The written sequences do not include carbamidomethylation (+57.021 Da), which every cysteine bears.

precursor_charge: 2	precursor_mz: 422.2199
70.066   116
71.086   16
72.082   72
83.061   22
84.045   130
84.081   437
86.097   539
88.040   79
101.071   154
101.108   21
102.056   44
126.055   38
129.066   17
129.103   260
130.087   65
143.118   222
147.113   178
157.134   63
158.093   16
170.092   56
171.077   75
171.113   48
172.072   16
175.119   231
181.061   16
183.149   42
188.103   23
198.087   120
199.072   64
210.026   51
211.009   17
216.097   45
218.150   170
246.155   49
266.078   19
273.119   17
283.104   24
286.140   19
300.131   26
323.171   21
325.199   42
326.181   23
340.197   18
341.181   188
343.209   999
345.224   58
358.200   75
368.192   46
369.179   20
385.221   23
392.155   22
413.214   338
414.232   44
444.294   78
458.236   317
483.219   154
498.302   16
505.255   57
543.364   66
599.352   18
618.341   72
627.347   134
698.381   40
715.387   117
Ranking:
#1 QSGIDPAR (prob. 99%)
Mods: none
Mass error: +0.7 ppm
Share of listed intensity explained: 58%
Backbone bonds with an ion: 6 of 7
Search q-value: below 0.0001
Protein's organism: Pseudomonas aeruginosa
Observed mass: 842.425 Da
Order not fixed by the main ion series: Q1-S2
Peak identities:
70.066   116 [Imm-P]
71.086   16 [n/a]
72.082   72 [n/a]
83.061   22 [n/a]
84.045   130 [Imm-Q-NH3]
84.081   437 [n/a]
86.097   539 [Imm-L/I]
88.040   79 [Imm-D]
101.071   154 [a1]
101.108   21 [n/a]
102.056   44 [n/a]
126.055   38 [n/a]
129.066   17 [n/a]
129.103   260 [n/a]
130.087   65 [n/a]
143.118   222 [int. GI-CO]
147.113   178 [n/a]
157.134   63 [n/a]
158.093   16 [y1-NH3]
170.092   56 [n/a]
171.077   75 [n/a]
171.113   48 [int. GI]
172.072   16 [n/a]
175.119   231 [y1]
181.061   16 [n/a]
183.149   42 [n/a]
188.103   23 [a2]
198.087   120 [b2-H2O]
199.072   64 [b2-NH3]
210.026   51 [n/a]
211.009   17 [n/a]
216.097   45 [b2]
218.150   170 [n/a]
246.155   49 [y2]
266.078   19 [n/a]
273.119   17 [b3]
283.104   24 [n/a]
286.140   19 [int. GID]
300.131   26 [n/a]
323.171   21 [n/a]
325.199   42 [y3-H2O]
326.181   23 [y3-NH3]
340.197   18 [n/a]
341.181   188 [n/a]
343.209   999 [y3]
345.224   58 [n/a]
358.200   75 [n/a]
368.192   46 [b4-H2O]
369.179   20 [b4-NH3]
385.221   23 [n/a]
392.155   22 [n/a]
413.214   338 [precursor-H2O 2+]
414.232   44 [n/a]
444.294   78 [n/a]
458.236   317 [y4]
483.219   154 [b5-H2O]
498.302   16 [n/a]
505.255   57 [n/a]
543.364   66 [n/a]
599.352   18 [n/a]
618.341   72 [n/a]
627.347   134 [n/a]
698.381   40 [n/a]
715.387   117 [n/a]
Looks chimeric with: IRDIEAK/2 at m/z 422.75, with y1 147.113, y2 218.150, b3 385.221, b4 498.302, b5 627.347, b6 698.381

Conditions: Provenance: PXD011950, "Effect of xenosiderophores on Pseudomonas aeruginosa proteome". Sample from Pseudomonas aeruginosa PAO1. Sample details: strain: PAO1; material: cell lysate; medium: iron-starvation medium. Proteins were cut into peptides with trypsin. Mass spectrometer: Q Exactive.